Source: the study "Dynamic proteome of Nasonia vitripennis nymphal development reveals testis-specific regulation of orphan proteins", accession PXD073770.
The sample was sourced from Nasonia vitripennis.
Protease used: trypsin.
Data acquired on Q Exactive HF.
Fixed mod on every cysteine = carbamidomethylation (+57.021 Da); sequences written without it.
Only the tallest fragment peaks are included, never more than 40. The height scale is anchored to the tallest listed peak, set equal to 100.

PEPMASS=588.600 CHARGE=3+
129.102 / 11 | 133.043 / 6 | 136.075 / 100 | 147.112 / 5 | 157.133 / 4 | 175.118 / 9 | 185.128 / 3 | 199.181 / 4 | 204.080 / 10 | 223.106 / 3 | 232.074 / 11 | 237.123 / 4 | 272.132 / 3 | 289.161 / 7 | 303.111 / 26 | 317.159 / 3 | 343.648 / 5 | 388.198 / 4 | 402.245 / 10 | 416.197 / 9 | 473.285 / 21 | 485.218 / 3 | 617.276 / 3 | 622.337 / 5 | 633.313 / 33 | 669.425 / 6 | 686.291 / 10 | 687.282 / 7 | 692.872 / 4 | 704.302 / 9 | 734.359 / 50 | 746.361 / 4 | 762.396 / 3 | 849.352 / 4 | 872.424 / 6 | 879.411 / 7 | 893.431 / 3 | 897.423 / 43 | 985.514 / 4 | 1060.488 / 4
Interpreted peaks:
175.118  y1
289.161  y2
402.245  y3
473.285  y4
633.313  y5
317.159  y5²⁺
734.359  y6
897.423  y7
1060.488  y8
232.074  b2
303.111  b3
416.197  b4
617.276  b6
704.302  b7
272.132  y2-NH3
879.411  y7-H2O
485.218  b5-H2O
686.291  b7-H2O
687.282  b7-NH3
849.352  b8-H2O
133.043  a1
204.080  a2
388.198  a4
157.133  int AI-CO
185.128  int AI
136.075  immonium Y
Proposed peptide: CAAISNSYYTCAINR - 0.99
Modifications: only the fixed ones | Elemental formula: C73H114N22O25S2 | Calculated monoisotopic mass: 1762.7767 Da | Share of listed intensity explained: 86% | Bonds covered: 12 of 14 | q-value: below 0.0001 | Species: Nasonia vitripennis | Neutral mass: 1762.778 Da | Stretches of unproven order: C1-A2, S5-N6